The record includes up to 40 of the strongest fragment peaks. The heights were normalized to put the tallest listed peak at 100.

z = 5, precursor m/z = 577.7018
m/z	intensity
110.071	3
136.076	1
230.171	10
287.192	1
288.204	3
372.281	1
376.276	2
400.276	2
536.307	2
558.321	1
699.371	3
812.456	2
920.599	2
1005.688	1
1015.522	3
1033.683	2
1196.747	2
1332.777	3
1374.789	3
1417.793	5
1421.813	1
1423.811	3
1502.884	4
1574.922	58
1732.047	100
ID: (+229.16)-RGDFFYHSENPK(+229.16)YPEVGDLR [60%]
Peaks accounted for: immonium H 110.071, immonium Y 136.076, whole tag 230.171, y2+ 288.204, b3+ 558.321, b6+ 1015.522

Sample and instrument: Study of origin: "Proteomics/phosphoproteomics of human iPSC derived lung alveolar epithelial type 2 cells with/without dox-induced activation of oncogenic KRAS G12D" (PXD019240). The specimen is from Homo sapiens. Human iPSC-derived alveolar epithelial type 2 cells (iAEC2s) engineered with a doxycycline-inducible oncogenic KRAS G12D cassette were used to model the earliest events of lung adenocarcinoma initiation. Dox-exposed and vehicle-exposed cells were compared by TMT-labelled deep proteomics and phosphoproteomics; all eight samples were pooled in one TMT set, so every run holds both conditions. Sample conditions: strain: iPSC line with NKX2-1 GFP and SFTPC tdTomato reporters; material: iPSC-derived alveolar epithelial type 2 cells; genotype: doxycycline-inducible KRAS G12D in AAVS1; extract: whole proteome; tmt mix: doxycycline vs vehicle. Proteins were subjected to digestion with trypsin. Spectra were acquired on Q Exactive HF-X. Fragment peaks have been charge-reduced to 1+ wherever their charge could be determined.